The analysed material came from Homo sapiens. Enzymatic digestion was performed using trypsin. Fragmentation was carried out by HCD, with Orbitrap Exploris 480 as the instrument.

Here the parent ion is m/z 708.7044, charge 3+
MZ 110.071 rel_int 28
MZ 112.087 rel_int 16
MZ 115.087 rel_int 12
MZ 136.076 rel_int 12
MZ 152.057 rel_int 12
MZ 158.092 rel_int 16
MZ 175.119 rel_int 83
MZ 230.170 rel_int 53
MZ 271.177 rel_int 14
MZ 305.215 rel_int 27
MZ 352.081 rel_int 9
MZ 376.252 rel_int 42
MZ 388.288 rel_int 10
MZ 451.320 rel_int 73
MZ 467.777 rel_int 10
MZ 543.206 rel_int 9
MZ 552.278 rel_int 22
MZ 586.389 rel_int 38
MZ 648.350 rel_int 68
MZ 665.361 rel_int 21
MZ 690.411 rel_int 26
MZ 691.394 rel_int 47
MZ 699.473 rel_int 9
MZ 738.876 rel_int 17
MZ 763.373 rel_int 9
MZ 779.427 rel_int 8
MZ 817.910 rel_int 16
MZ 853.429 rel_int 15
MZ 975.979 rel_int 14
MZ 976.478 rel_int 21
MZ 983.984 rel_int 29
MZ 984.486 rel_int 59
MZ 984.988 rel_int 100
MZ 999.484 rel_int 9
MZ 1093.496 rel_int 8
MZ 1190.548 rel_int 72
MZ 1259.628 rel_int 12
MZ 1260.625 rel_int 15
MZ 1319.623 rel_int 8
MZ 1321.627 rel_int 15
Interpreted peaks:
* 175.119 = y1 +R
* 648.350 = y6
* 763.373 = y7 +D
* 1093.496 = y11
* 1190.548 = y12 +P
* 552.278 = b2 +[TMTpro]-SC[Carbamidomethyl]
* 665.361 = b3 +I
* 467.777 = b5²⁺ +LR
* 738.876 = b11²⁺
* 817.910 = b13²⁺ +AS
* 853.429 = b14²⁺ +A
* 158.092 = y1-NH3
* 271.177 = y2-NH3
* 543.206 = internal-PGGSED
* 112.087 = imm. R-NH3
* 305.215 = cleaved tag
Leading candidate: [TMTpro]-SC[Carbamidomethyl]ILRPGGSEDASAMLR
Chance of being right: 90%
Calculated mass: 2123.0788 Da
Protein's organism: Homo sapiens